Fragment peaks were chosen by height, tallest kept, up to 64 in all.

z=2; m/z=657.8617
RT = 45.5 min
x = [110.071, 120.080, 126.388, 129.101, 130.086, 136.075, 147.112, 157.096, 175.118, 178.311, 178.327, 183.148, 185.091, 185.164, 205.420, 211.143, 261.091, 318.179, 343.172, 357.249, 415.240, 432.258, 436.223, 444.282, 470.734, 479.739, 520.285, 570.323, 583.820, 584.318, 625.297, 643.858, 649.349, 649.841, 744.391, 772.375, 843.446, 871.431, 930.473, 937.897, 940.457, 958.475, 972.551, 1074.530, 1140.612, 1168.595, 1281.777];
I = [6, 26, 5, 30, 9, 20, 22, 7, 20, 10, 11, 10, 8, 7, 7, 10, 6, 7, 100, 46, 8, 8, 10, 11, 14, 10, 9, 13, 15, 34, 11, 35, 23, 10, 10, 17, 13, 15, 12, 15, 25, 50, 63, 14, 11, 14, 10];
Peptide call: RADPAGGFVSPLK 99%
Modifications: none
Precursor error: -0.3 ppm
Explained intensity: 67%
Bonds covered: 6 of 12
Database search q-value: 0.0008
Measured neutral mass: 1313.709 Da
Order not fixed by the main ion series: R1-D3, P4-G7, P11-L12
Matched peaks: 120.080 imm(F), 129.101 y1-H2O, 130.086 y1-NH3, 147.112 y1, 157.096 internal SP-CO, 183.148 internal PL-CO, 185.091 internal SP, 211.143 internal PL, 343.172 b3, 357.249 y3, 436.223 b9²⁺, 444.282 y4, 470.734 b10-H2O²⁺, 479.739 b10²⁺, 625.297 b7, 649.349 precursor-NH3²⁺, 772.375 b8, 843.446 a9, 871.431 b9, 930.473 a10, 940.457 b10-H2O, 958.475 b10, 972.551 y10, 1140.612 y12-H2O, 1168.595 b12

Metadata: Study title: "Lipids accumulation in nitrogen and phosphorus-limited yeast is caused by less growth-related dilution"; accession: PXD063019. Organisms in this study: Yarrowia lipolytica and Rhodotorula toruloides. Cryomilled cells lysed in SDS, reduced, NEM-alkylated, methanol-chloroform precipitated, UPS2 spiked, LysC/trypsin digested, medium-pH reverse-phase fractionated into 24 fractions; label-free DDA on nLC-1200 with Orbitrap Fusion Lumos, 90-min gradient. Sample details: strain: IFO0880; material: cells; method: label-free data-dependent acquisition, Orbitrap Fusion Lumos. Peptides were generated by digestion with trypsin. Fragmentation was done with HCD.